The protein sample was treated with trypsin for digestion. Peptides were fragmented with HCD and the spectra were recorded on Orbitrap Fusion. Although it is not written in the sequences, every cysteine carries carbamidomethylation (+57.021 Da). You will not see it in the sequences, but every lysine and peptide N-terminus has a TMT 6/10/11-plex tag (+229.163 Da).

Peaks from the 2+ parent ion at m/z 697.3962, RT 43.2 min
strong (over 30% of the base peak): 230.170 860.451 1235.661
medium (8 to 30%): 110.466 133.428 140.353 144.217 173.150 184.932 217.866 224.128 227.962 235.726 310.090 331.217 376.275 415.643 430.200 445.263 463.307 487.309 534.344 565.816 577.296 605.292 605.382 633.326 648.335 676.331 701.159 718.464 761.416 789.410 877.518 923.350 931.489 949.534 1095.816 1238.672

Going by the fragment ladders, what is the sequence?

The precursor m/z of 697.3962 at charge 2+ translates to a neutral mass of 1392.778 Da.

y series (read from the C-terminus; start 19.018, water plus a proton):
y1 376.275: +357.257 = K(+229.16)
y2 463.307: +87.032 = S
y3 534.344: +71.037 = A
y4 605.382: +71.038 = A
y5 718.464: +113.082 = L/I
y7 949.534: +231.070 = a gap that fits A + C(+57.02) (order open)
Last y ion to whole peptide (MH+): 444.25 = a gap that fits N + T, or Q + S, after taking off the terminal +229.16 (order open)

b series, read from the N-terminus, starting from a proton (1.007):
b1 331.217: +330.210 = T with the terminal +229.16
b2 445.263: +114.046 = N
b3 605.292: +160.029 = C(+57.02)
b4 676.331: +71.039 = A
b5 789.410: +113.079 = L/I
b6 860.451: +71.041 = A
b7 931.489: +71.038 = A
MH+ minus water minus the last b ion: 444.29 = a gap that fits K(+229.16) + S (order open)

For the matched peptide, TNCALAASK, the calculated mass is 1392.780 Da. Telling L from I takes more than these masses.

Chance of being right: 99%
Assignments:
230.170  whole tag
331.217  b1+
376.275  y1+
445.263  b2+
463.307  y2+
534.344  y3+
577.296  a3+
605.292  b3+
605.382  y4+
648.335  a4+
676.331  b4+
718.464  y5+
761.416  a5+
789.410  b5+
860.451  b6+
931.489  b7+
949.534  y7+